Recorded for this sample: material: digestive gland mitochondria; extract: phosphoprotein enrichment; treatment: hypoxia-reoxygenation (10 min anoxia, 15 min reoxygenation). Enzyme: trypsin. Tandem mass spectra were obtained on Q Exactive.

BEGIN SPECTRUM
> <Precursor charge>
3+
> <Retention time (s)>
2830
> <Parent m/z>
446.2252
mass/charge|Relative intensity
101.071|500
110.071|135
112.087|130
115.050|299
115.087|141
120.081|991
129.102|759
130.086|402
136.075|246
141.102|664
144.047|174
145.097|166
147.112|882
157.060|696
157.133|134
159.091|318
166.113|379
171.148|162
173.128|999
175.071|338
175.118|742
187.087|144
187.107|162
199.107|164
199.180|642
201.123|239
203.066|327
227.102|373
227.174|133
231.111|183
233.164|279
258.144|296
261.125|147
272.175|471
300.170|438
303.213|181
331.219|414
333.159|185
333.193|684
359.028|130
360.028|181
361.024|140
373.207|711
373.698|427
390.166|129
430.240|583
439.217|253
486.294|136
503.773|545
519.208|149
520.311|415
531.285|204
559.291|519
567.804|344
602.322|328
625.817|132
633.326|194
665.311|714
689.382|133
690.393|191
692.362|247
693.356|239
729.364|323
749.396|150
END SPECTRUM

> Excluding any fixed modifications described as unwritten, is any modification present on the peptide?
No, nothing to report.

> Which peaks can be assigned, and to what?
y(1) +R 175.118
y(2) +R 331.219
y(2)++ 166.113
y(6)++ 373.698
y(7)++ +I 430.240
y(8)++ +F 503.773
y(9)++ +Q 567.804
b(2) +SD 203.066
y(6)-NH3 729.364
y(9)-NH3++ 559.291
a(2) 175.071
imm. Q 101.071
imm. R-NH3 112.087
imm. F 120.081

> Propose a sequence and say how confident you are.
SDQFINSVDRR
Confidence in the match: secure

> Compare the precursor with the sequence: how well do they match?
Computed m/z 446.2250, giving +0.5 ppm error.

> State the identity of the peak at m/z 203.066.
That peak, m/z 203.066, is b(2): the first 2 residues (SD), charge 1+.

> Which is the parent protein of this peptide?
KMO (MEDL_57438, A0A8S3UJH0), residues 101 to 111.

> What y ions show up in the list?
y1, y2, y6, y7, y8 and y9.